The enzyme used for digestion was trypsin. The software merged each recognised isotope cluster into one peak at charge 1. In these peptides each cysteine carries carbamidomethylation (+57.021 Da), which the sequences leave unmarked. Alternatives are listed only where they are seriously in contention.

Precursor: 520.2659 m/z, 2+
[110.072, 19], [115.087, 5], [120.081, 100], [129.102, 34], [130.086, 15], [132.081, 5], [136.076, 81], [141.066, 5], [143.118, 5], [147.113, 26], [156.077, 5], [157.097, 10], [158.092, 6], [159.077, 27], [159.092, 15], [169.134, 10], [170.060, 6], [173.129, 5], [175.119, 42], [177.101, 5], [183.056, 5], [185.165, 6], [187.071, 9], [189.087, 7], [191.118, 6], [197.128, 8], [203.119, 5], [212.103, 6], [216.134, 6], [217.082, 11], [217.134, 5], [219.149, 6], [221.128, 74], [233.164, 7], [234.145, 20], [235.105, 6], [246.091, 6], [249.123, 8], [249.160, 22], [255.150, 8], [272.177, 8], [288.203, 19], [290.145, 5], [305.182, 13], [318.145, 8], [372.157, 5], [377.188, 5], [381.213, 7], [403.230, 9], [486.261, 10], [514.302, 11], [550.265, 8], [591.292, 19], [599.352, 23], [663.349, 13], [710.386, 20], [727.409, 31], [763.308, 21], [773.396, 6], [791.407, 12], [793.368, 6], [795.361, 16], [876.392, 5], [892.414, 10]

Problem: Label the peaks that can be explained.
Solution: 120.08 F immonium, 221.13 a2, 175.12 y1, 727.41 y6-CH4SO, 599.35 y5-CH4SO, 663.35 y5, 791.41 y6, 403.23 y3, 249.12 b2, 550.27 y4, 773.40 y6-H2O, 158.09 y1-NH3, 290.15 y2

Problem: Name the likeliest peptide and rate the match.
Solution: TFQLM(ox)LDR
Estimated probability: 99%

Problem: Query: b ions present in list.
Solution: b2.